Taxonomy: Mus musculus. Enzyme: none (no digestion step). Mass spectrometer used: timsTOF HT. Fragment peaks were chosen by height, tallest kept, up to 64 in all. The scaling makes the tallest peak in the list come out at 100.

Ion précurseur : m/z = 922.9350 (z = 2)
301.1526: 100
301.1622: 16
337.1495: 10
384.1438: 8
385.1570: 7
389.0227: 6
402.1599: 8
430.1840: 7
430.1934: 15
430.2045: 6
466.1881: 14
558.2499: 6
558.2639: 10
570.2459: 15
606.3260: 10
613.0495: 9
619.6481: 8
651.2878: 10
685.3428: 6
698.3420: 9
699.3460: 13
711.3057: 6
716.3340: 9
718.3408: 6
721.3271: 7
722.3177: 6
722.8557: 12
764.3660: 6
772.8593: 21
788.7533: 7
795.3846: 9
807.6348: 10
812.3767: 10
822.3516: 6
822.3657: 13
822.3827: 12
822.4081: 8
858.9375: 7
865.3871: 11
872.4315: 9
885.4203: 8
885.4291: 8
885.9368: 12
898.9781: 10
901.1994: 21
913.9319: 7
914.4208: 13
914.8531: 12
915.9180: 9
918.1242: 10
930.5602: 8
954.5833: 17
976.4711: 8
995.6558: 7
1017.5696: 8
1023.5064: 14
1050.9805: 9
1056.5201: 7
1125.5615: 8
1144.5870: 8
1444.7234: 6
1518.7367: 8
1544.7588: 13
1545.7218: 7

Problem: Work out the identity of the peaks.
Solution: y3 at 301.1526; b15++ at 772.8593; y4 at 430.1934; b7 at 570.2459; b11 at 1023.5064; precursor-NH3++ at 914.4208; b14-H2O++ at 699.3460; y7 at 822.3657; b16-H2O++ at 812.3767; b8 at 698.3420; b9 at 795.3846; b17++ at 885.4203; b5-H2O at 384.1438; y15++ at 822.4081; b5 at 402.1599; y6 at 721.3271; precursor-H2O++ at 913.9319; internal-PDITYQ at 718.3408; y5 at 558.2499; b15-NH3++ at 764.3660

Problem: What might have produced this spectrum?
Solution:
  GGSAEPAKPDITYQEPQG, near certain, 99%

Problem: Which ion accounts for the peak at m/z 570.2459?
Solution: m/z 570.2459 = b7; the first 7 residues (GGSAEPA), charge 1+.